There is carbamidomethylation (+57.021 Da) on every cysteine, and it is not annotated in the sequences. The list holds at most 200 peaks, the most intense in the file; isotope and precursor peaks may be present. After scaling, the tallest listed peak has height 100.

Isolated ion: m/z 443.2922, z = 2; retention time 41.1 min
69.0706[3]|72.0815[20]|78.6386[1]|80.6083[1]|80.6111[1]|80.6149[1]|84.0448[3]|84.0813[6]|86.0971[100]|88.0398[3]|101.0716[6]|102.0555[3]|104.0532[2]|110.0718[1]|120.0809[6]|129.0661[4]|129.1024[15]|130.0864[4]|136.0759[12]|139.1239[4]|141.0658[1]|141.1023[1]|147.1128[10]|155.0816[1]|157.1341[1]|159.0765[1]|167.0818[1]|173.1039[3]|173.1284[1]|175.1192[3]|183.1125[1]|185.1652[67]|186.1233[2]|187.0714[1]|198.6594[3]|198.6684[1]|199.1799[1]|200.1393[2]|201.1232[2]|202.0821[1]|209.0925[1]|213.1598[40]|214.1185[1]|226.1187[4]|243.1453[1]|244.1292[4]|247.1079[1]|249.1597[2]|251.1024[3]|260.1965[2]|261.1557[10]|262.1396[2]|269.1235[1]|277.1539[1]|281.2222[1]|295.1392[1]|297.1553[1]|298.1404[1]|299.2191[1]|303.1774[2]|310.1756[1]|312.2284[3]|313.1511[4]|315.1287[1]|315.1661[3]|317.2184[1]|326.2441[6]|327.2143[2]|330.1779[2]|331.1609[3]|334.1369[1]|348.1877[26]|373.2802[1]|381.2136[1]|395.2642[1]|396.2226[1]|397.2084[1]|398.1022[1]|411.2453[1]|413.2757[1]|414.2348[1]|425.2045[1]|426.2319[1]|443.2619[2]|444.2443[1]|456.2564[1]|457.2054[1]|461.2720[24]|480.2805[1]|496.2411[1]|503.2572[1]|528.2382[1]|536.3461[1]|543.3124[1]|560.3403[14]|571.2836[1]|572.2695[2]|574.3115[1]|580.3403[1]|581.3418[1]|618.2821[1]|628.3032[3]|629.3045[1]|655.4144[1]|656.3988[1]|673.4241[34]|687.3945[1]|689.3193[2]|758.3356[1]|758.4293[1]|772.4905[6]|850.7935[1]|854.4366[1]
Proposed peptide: IVLVISNK
Estimated confidence: 99%
Other contenders: none
Mods: none
Chemical formula: C41H76N10O11
Explained intensity: 77%
Backbone bonds with an ion: 7 of 7
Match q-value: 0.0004
Protein: Phosphoribosylglycinamide formyltransferase (purN, A0A0B7GRV5)
Location: 31-38
Order not shown by the fragments: none
Identified fragments: 72.0815 = immonium V; 84.0813 = immonium K-NH3; 86.0971 = immonium L/I; 129.1024 = y1-H2O; 130.0864 = y1-NH3; 147.1128 = y1; 173.1284 = int. IS-CO; 183.1125 = int. IS-H2O; 185.1652 = a2; 201.1232 = int. IS; 202.0821 = int. SN; 213.1598 = b2; 243.1453 = y2-H2O; 244.1292 = y2-NH3; 261.1557 = y2; 297.1553 = int. ISN-H2O; 312.2284 = int. VLV; 315.1661 = int. ISN; 326.2441 = b3; 330.1779 = y3-H2O; 331.1609 = y3-NH3; 348.1877 = y3; 413.2757 = int. LVIS; 414.2348 = int. VISN; 443.2619 = y4-H2O; 461.2720 = y4; 543.3124 = y5-NH3; 560.3403 = y5; 655.4144 = y6-H2O; 656.3988 = y6-NH3; 673.4241 = y6; 772.4905 = y7
Apparently also in the isolation window: RAVEDGYYLLK [z=3] - 260.1965 = y2; 327.2143 = b3; 373.2802 = y3; 456.2564 = b4; 536.3461 = y4; 571.2836 = b5; 628.3032 = b6

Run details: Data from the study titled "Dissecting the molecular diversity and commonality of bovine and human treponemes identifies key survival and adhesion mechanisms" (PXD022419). Sample details: organism: Treponema phagedenis; material: cell pellet. Proteins were digested with trypsin. The mass spectrometer used for acquisition was Q Exactive.